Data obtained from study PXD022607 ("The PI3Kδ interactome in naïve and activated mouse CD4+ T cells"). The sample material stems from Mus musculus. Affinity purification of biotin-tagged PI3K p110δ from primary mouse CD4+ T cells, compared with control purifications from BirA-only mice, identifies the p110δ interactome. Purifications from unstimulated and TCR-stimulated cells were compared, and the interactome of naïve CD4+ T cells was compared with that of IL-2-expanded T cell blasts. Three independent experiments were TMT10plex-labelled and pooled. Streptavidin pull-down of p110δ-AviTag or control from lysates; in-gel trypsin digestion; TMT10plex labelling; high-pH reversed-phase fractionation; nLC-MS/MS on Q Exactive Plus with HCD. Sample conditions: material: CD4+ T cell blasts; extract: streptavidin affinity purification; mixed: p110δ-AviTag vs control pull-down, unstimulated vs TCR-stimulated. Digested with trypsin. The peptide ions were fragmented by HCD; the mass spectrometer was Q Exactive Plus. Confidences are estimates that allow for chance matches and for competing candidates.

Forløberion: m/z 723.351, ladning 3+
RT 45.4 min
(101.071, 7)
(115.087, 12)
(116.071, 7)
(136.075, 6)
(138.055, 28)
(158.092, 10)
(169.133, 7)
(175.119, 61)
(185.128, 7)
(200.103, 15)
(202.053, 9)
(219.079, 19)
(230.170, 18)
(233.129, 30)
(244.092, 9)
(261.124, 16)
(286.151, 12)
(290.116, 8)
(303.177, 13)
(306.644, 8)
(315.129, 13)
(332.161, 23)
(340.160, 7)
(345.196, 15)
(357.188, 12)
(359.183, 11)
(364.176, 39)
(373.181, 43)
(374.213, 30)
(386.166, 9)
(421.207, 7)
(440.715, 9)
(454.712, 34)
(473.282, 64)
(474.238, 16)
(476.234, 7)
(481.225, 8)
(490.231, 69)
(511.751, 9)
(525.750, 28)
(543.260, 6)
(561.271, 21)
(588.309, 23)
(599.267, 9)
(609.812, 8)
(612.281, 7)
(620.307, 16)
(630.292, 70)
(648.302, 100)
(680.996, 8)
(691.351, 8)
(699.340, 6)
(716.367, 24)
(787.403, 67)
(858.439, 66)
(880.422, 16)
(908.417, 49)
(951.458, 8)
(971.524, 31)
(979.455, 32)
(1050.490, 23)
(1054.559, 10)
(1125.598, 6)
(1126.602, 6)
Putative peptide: (+229.16)-DESSPYAAM(+15.99)LAAQDVAQR, 0.99
PTMs: a TMT 6/10/11-plex tag on the N-terminus and oxidation on M9
Chemical formula: C88[13C]4H147N24[15N]O33S
Matched intensity: 73%
Bond coverage: 16 of 17
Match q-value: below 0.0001
Protein: Small ribosomal subunit protein uS11 (Rps14, P62264)
Species: Mus musculus
Observed mass: 2167.031 Da
Identified fragments: 101.07: immonium Q, 136.08: immonium Y, 158.09: y1-NH3+, 175.12: y1+, 185.13: int(LA), 200.10: int(AQ), 219.08: int(AM(+15.99)), 230.17: tag ion, 233.13: int(PY-CO), 244.09: int(QD), 261.12: int(PY), 286.15: y2-NH3+, 290.12: int(AAM(+15.99)), 303.18: y2+, 315.13: int(AQD), 332.16: int(PYA), 345.20: b1+, 357.19: y3-NH3+, 374.21: y3+, 386.17: int(AAQD), 421.21: y8-NH3++, 473.28: y4+, 474.24: b2+, 543.26: b3-H2O+, 561.27: b3+, 588.31: y5+, 620.31: a4+, 630.29: b4-H2O+, 648.30: b4+, 699.34: y6-NH3+, 716.37: y6+, 787.40: y7+, 858.44: y8+, 880.42: a6+, 908.42: b6+, 951.46: a7+, 971.52: y9+, 979.46: b7+, 1050.49: b8+, 1054.56: y10-CH4SO+, 1125.60: y11-CH4SO+, 1126.60: y11-CH4SO+ iso1